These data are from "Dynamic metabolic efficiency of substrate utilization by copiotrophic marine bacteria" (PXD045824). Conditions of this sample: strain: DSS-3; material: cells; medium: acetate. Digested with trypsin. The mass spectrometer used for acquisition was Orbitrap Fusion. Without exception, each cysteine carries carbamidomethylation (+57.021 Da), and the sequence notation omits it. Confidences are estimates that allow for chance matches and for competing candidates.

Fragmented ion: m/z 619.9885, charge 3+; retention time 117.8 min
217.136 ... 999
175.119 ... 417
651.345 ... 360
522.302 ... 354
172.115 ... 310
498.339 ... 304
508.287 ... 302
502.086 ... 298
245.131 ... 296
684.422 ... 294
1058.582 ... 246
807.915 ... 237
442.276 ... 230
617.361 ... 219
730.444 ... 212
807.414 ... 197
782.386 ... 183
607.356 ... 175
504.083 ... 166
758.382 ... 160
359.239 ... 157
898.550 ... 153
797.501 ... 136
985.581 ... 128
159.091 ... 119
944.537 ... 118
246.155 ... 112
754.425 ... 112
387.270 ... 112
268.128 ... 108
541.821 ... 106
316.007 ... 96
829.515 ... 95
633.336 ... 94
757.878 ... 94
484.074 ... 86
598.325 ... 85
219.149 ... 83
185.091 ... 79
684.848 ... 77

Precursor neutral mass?
Evaluating 3 × (m/z − 1.00728) gives 1856.944 Da.

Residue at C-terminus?
That is arginine (R).

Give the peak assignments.
175.119	y1
387.270	y3
617.361	y5
730.444	y6
829.515	y7
944.537	y8
1058.582	y9
598.325	y10(2+)
757.878	y13(2+)
807.414	y14(2+)
245.131	b2
217.136	a2
758.382	y13(2+) 13C
807.915	y14(2+) 13C

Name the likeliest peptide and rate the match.
MIVFDGHNDVLTELVR
Match confidence: 0.99
Close rivals: none
Apparently also in the isolation window: ASPSTLWPLLR/2 at m/z 620.86, with y4 498.339, y5 684.422, y6 797.501, y7 898.550, y8 985.581